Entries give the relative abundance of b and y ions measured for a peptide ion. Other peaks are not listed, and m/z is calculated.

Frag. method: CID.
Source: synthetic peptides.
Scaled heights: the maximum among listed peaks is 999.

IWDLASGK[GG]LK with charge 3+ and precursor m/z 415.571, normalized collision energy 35
147.113 <70> [y1] 251.671 <60> [y3(2+)] 260.197 <250> [y2]
280.182 <140> [y4(2+)] 300.171 <599> [b2] 323.698 <789> [y5(2+)]
359.216 <120> [y6(2+)] 415.198 <20> [b3] 473.272 <609> [y8(2+)]
493.259 <80> [b8(2+)] 502.335 <190> [y3] 528.282 <440> [b4]
549.801 <60> [b9(2+)] 559.356 <420> [y4] 566.311 <999> [y9(2+)]
599.319 <370> [b5] 646.388 <569> [y5] 686.351 <50> [b6]
717.425 <120> [y6] 830.509 <10> [y7]

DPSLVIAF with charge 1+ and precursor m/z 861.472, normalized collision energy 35
413.203 <30> [b4] 449.276 <20> [y4] 512.271 <300> [b5]
625.356 <559> [b6] 696.393 <999> [b7]

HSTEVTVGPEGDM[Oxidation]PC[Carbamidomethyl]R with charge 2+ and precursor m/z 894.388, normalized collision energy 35
432.202 <60> [y3] 455.188 <40> [b4] 554.257 <140> [b5]
579.238 <250> [y4] 655.305 <110> [b6] 667.297 <60> [y12(2+)]
694.265 <30> [y5] 727.317 <20> [b14(2+)] 731.819 <10> [y13(2+)]
751.286 <90> [y6] 754.373 <410> [b7] 811.394 <160> [b8]
825.859 <20> [y15(2+)] 977.382 <280> [y8] 1034.403 <999> [y9]
1037.490 <90> [b10] 1133.471 <200> [y10] 1209.538 <210> [b12]
1234.519 <360> [y11] 1333.588 <110> [y12] 1356.574 <50> [b13]
1462.630 <50> [y13] 1563.678 <110> [y14] 1613.657 <20> [b15]
1650.710 <30> [y15]

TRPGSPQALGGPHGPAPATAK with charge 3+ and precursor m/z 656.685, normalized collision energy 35
218.150 <60> [y2] 244.147 <40> [y5(2+)] 258.156 <140> [b2]
298.661 <10> [b6(2+)] 319.198 <70> [y3] 328.192 <10> [y7(2+)]
355.209 <30> [b3] 356.703 <20> [y8(2+)] 362.690 <30> [b7(2+)]
390.235 <30> [y4] 398.209 <170> [b8(2+)] 412.230 <50> [b4]
425.233 <80> [y9(2+)] 454.751 <60> [b9(2+)] 473.759 <40> [y10(2+)]
483.262 <60> [b10(2+)] 487.287 <360> [y5] 499.262 <140> [b5]
502.270 <140> [y11(2+)] 511.773 <80> [b11(2+)] 530.780 <140> [y12(2+)]
558.325 <60> [y6] 560.299 <60> [b12(2+)] 587.322 <90> [y13(2+)]
596.315 <40> [b6] 622.841 <150> [y14(2+)] 628.828 <450> [b13(2+)]
686.870 <30> [y15(2+)] 705.865 <30> [b15(2+)] 712.399 <549> [y8]
724.374 <100> [b7] 735.397 <60> [y16(2+)] 741.384 <839> [b16(2+)]
778.913 <50> [y17(2+)] 789.910 <30> [b17(2+)] 795.411 <190> [b8]
807.423 <70> [y18(2+)] 825.429 <519> [b18(2+)] 849.458 <140> [y9]
855.950 <999> [y19(2+)] 875.953 <200> [b19(2+)] 908.495 <150> [b9]
911.471 <539> [b20(2+)] 934.000 <20> [y20(2+)] 946.510 <90> [y10]
965.516 <180> [b10] 1003.532 <70> [y11] 1022.538 <220> [b11]
1060.553 <170> [y12] 1173.637 <20> [y13] 1256.649 <50> [b13]

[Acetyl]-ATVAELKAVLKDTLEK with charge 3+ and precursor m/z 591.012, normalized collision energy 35
215.103 <92> [b2] 276.155 <20> [y2] 314.171 <143> [b3]
367.208 <61> [y6(2+)] 385.208 <71> [b4] 423.750 <71> [y7(2+)]
473.284 <10> [y8(2+)] 490.287 <133> [y4] 508.803 <112> [y9(2+)]
514.251 <82> [b5] 519.813 <428> [b10(2+)] 572.850 <143> [y10(2+)]
605.314 <153> [y5] 627.335 <41> [b6] 629.392 <173> [y11(2+)]
641.374 <102> [b12(2+)] 693.914 <347> [y12(2+)] 729.432 <999> [y13(2+)]
733.409 <153> [y6] 778.967 <397> [y14(2+)] 812.961 <31> [b15(2+)]
826.467 <82> [b8] 829.490 <428> [y15(2+)] 846.493 <143> [y7]
925.535 <82> [b9] 945.562 <41> [y8] 1016.599 <71> [y9]
1038.619 <20> [b10]

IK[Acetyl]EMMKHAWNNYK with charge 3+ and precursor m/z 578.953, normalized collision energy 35
284.197 <160> [b2] 310.176 <10> [y2] 398.193 <70> [y6(2+)]
413.239 <70> [b3] 424.219 <20> [y3] 466.722 <360> [y7(2+)]
470.741 <70> [b7(2+)] 506.259 <140> [b8(2+)] 530.770 <20> [y8(2+)]
538.262 <50> [y4] 544.280 <50> [b4] 596.290 <40> [y9(2+)]
599.299 <40> [b9(2+)] 656.320 <10> [b10(2+)] 661.810 <180> [y10(2+)]
675.320 <60> [b5] 713.342 <70> [b11(2+)] 724.341 <170> [y5]
726.332 <999> [y11(2+)] 795.378 <290> [y6] 803.415 <90> [b6]
811.384 <490> [y12(2+)] 932.437 <90> [y7] 1011.511 <20> [b8]
1060.532 <10> [y8]

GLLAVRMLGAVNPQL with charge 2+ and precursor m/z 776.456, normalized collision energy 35
260.160 <20> [y2] 357.213 <360> [y3] 454.302 <40> [b5]
471.256 <599> [y4] 570.325 <60> [y5] 598.353 <10> [b12(2+)]
610.404 <40> [b6] 634.861 <30> [y12(2+)] 641.362 <90> [y6]
646.879 <80> [b13(2+)] 691.403 <10> [y13(2+)] 698.383 <220> [y7]
710.908 <170> [b14(2+)] 741.444 <40> [b7] 811.467 <30> [y8]
854.528 <280> [b8] 911.549 <130> [b9] 942.508 <20> [y9]
982.587 <130> [b10] 1081.655 <999> [b11] 1098.609 <20> [y10]
1195.698 <460> [b12] 1197.677 <120> [y11]

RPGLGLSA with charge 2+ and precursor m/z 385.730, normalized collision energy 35
177.087 <500> [y2] 254.161 <290> [b2] 290.171 <30> [y3]
297.690 <100> [b6(2+)] 311.183 <20> [b3] 341.206 <919> [b7(2+)]
347.193 <80> [y4] 424.267 <160> [b4] 460.277 <10> [y5]
481.288 <60> [b5] 517.298 <120> [y6] 594.372 <999> [b6]
681.404 <350> [b7]